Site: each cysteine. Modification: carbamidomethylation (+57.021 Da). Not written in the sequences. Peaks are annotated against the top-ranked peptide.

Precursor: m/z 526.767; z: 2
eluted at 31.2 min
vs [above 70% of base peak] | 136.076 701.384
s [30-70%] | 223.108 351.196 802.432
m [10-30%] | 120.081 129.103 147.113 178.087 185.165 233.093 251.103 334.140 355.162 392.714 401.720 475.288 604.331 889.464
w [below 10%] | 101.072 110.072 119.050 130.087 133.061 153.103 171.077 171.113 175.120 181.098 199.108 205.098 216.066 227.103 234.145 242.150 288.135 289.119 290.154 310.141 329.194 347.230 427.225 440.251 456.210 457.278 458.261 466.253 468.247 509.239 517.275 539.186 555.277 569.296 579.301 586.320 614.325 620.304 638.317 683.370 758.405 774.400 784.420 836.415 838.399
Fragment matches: 147.11 y1, 234.15 y2, 347.23 y3, 475.29 y4, 604.33 y5, 701.38 y6, 351.20 y6^2, 802.43 y7, 401.72 y7^2, 889.46 y8, 251.10 b2, 129.10 y1-18, 130.09 y1-17, 457.28 y4-18, 458.26 y4-17, 586.32 y5-18, 683.37 y6-18, 784.42 y7-18, 392.71 y7-18^2, 233.09 b2-18, 334.14 b3-18, 223.11 a2, 171.11 int(TP-28), 181.10 int(TP-18), 199.11 int(TP), 227.10 int(PE), 242.15 int(QL), 355.16 int(PEQ), 456.21 int(TPEQ), 468.25 int(PEQL), 555.28 int(PEQLS), 101.07 Q immonium, 136.08 Y immonium
Ranked matches:
  YSTPEQLSK - 99%
Modifications: none
Elemental formula: C46H73N11O17
Monoisotopic mass: 1051.5186 Da
Intensity explained: 79%
Order not fixed by the main ion series: none

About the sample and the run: Sample organism: Homo sapiens. Experimental condition: material: bladder tissue; method: LC-MS/MS, Q Exactive HF. Dissociation method: HCD.